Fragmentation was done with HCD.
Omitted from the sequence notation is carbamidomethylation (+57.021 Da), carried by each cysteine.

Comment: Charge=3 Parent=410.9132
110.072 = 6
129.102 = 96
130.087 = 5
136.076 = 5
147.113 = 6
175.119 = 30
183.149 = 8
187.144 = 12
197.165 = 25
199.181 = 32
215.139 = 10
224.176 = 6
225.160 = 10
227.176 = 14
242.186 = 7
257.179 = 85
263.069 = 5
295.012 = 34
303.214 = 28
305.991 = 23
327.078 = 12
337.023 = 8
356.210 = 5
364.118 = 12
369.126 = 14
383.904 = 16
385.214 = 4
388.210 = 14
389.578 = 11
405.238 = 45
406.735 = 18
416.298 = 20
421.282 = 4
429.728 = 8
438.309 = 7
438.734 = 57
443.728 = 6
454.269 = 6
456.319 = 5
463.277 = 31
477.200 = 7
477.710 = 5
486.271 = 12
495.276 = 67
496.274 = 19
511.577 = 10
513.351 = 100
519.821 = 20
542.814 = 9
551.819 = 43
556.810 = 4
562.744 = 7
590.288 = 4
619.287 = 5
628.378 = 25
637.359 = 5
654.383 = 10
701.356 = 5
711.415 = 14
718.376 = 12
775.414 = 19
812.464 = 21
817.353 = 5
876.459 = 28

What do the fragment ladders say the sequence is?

Precursor m/z 410.9132 at 3+ works out to 1229.718 Da neutral mass.

From the C-terminus, the y series, with water plus one proton (19.018) as its origin:
y1 175.119: +156.101 = R
y2 303.214: +128.095 = K
y3 416.298: +113.084 = L/I
y4 513.351: +97.053 = P
y5 628.378: +115.027 = D
y6 775.414: +147.036 = M(+15.99)
y7 876.459: +101.045 = T
Delta (MH+ - last y): 354.27 = residues not identified by this step

Reading the b ions from the N-terminus, with a proton (1.007) as the start:
b2 242.186: +241.179 = perhaps K + L/I (order unknown)
b4 456.319: +214.133 = perhaps L/I + T (order unknown)
b6 718.376: +262.057 = perhaps D + M(+15.99) (order unknown)

The complement of y 876.459 lies 113.09 from b 242.186: L/I

Together the steps give <241.179>LTM(ox)DPLKR, with each open stretch written as its mass. Leu and Ile weigh the same, so both are written L.

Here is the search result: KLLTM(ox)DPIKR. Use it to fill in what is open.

241.179: KL, 241.179 by calculation
Whole peptide: calculated 1229.717 Da, measured 1229.718.

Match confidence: 99%
Fragment annotation:
175.119  y1
303.214  y2
416.298  y3
513.351  y4
257.179  y4(2+)
628.378  y5
775.414  y6
388.210  y6(2+)
876.459  y7
438.734  y7(2+)
495.276  y8(2+)
551.819  y9(2+)
242.186  b2
456.319  b4
718.376  b6
711.415  y6-CH4SO
356.210  y6-CH4SO(2+)
812.464  y7-CH4SO
406.735  y7-CH4SO(2+)
429.728  y7-H2O(2+)
463.277  y8-CH4SO(2+)
486.271  y8-H2O(2+)
519.821  y9-CH4SO(2+)
542.814  y9-H2O(2+)
224.176  b2-H2O
225.160  b2-NH3
438.309  b4-H2O
654.383  b6-CH4SO
701.356  b6-NH3
389.578  precursor-CH4SO(3+)
405.238  precursor-NH3(3+)
187.144  int LT-CO
199.181  int LL-CO
215.139  int LT
227.176  int LL
263.069  int M(ox)D
364.118  int TM(ox)D
454.269  int DPIK
477.200  int LTM(ox)D